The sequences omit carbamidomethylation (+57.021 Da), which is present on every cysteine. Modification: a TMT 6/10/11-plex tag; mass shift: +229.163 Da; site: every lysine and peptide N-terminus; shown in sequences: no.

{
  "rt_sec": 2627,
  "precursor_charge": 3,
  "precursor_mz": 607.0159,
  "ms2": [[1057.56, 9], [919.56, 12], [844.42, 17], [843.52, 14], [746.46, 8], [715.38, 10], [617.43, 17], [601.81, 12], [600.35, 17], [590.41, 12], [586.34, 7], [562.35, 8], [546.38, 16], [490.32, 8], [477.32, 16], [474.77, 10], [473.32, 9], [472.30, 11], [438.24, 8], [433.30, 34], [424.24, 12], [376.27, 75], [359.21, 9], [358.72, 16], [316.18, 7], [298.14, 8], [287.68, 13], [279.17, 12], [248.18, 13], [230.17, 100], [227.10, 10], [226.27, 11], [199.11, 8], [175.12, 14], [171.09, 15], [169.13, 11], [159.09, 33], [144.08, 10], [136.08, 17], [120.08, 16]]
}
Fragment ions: 230.17 intact tag; 298.14 internal PEA; 316.18 b3++; 376.27 y1; 433.30 y2; 438.24 b5++; 546.38 y3; 586.34 y9-NH3++; 601.81 b8++; 617.43 y4; 746.46 y5; 843.52 y6
Interpretation: RMNLMTPEALGK (almost certain)
Bond coverage: 8 of 11
Protein match: Exocyst complex component 8 (EXOC8, Q8IYI6)
Residues: 577-588
Organism: Homo sapiens
Neutral mass: 1818.026 Da
Stretches of unproven order: R1-N3, L4-M5

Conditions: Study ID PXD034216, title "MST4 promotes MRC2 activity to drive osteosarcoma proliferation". In terms of species, the sample is from Homo sapiens. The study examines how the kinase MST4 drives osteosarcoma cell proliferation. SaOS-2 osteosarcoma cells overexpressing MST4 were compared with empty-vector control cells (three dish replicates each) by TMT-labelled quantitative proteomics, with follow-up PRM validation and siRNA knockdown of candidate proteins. The sample: strain: SaOS-2; material: osteosarcoma cells; tmt mix: MST4 overexpression and empty vector control, three replicates each. The protease here was trypsin. Instrument used: Orbitrap Fusion. Fragmentation used: HCD.